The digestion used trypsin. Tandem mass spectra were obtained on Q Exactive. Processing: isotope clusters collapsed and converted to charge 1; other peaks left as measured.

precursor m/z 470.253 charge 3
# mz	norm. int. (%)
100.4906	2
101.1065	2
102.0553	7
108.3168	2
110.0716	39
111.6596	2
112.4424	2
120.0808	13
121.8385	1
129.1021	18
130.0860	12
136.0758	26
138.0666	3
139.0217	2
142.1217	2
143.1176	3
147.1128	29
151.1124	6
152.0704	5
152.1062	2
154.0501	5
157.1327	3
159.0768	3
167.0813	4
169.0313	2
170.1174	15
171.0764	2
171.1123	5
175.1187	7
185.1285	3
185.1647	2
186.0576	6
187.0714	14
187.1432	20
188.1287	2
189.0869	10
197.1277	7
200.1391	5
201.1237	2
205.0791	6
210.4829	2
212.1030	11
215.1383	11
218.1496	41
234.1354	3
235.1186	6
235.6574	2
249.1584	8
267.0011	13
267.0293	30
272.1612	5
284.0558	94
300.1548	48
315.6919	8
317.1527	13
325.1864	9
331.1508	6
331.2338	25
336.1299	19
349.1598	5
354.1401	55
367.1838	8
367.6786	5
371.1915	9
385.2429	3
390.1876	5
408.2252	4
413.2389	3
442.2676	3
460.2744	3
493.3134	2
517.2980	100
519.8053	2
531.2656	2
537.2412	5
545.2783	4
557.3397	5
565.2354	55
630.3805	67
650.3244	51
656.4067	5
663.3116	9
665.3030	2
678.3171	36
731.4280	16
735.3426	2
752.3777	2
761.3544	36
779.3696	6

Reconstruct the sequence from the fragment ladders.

The precursor's neutral mass is 1407.737 Da, given m/z 470.253 and charge 3+.

From the C-terminus, the y series, with water plus one proton (19.018) as its origin:
y1 147.1128: +128.0950 = K
y2 218.1496: +71.0368 = A
y3 331.2338: +113.0842 = L/I
y4 460.2744: +129.0406 = E
y5 517.2980: +57.0236 = G
y6 630.3805: +113.0825 = L/I
y7 731.4280: +101.0475 = T
The whole peptide (MH+) lies 677.32 above the last y ion, matching a gap of unknown composition

b series, read from the N-terminus, beginning at a proton (1.007):
b? 354.1401: +353.1328 = a gap of unknown composition
b? 565.2354: +211.0953 = maybe N + P; order not shown
b? 678.3171: +113.0817 = L/I
b? 779.3696: +101.0525 = T

From these steps alone: [gap 353.1328][gap 211.0953]LTLGELAK. L stands for leucine or isoleucine, which have the same mass.

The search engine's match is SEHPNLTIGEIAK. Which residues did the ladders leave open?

353.1328 Da is SEH, whose residues add up to 353.134.
211.0953 Da is PN, whose residues add up to 211.096.
Its calculated mass is 1407.736 Da, and the precursor gives 1407.737.

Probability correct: 99%
Matched peaks: 101.1065 (K immonium); 102.0553 (E immonium); 110.0716 (H immonium); 129.1021 (y1-H2O); 130.0860 (y1-NH3); 143.1176 (internal IG-CO); 147.1128 (y1); 157.1327 (internal IA-CO); 159.0768 (internal GE-CO); 171.1123 (internal IG); 185.1285 (internal IA); 187.0714 (internal GE); 187.1432 (internal LT-CO); 189.0869 (a2); 197.1277 (internal LT-H2O); 200.1391 (y2-H2O); 201.1237 (y2-NH3); 212.1030 (internal PN); 215.1383 (internal LT); 218.1496 (y2); 235.1186 (internal HP); 272.1612 (internal TIG); 300.1548 (internal IGE); 315.6919 (y6^2); 325.1864 (internal PNL); 331.1508 (b6-NH3^2); 331.2338 (y3); 336.1299 (b3-H2O); 349.1598 (internal HPN); 354.1401 (b3); 371.1915 (internal GEIA); 385.2429 (internal LTIG); 390.1876 (b7^2); 413.2389 (internal IGEI); 442.2676 (y4-H2O); 460.2744 (y4); 517.2980 (y5); 537.2412 (a5); 565.2354 (b5); 630.3805 (y6); 650.3244 (a6); 678.3171 (b6); 731.4280 (y7); 761.3544 (b7-H2O); 779.3696 (b7)